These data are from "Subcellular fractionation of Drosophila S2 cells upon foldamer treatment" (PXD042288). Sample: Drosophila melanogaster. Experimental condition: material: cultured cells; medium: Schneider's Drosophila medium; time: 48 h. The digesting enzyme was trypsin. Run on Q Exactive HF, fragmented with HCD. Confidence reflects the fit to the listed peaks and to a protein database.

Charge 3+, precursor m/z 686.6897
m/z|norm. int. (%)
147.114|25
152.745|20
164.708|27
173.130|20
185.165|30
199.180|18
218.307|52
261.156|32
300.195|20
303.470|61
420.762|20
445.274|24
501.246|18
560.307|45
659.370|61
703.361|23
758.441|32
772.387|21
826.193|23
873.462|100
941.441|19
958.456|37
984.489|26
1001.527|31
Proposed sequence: VLSWNTAADVQDVVDALNK (99%)
Modified residues: none
Error: +2.1 ppm
Share of listed intensity explained: 66%
Bonds covered: 11 of 18
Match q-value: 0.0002
Neutral mass: 2057.047 Da
Stretches of unproven order: V1-S3, W4-A7, A8-D9, A16-L17
Peak labels:
m/z 147.114: y1
m/z 185.165: a2
m/z 261.156: y2
m/z 300.195: b3
m/z 445.274: y4
m/z 501.246: internal LSWN
m/z 560.307: y5
m/z 659.370: y6
m/z 758.441: y7
m/z 772.387: b7
m/z 873.462: y8
m/z 941.441: b9-17
m/z 958.456: b9
m/z 984.489: y9-17
m/z 1001.527: y9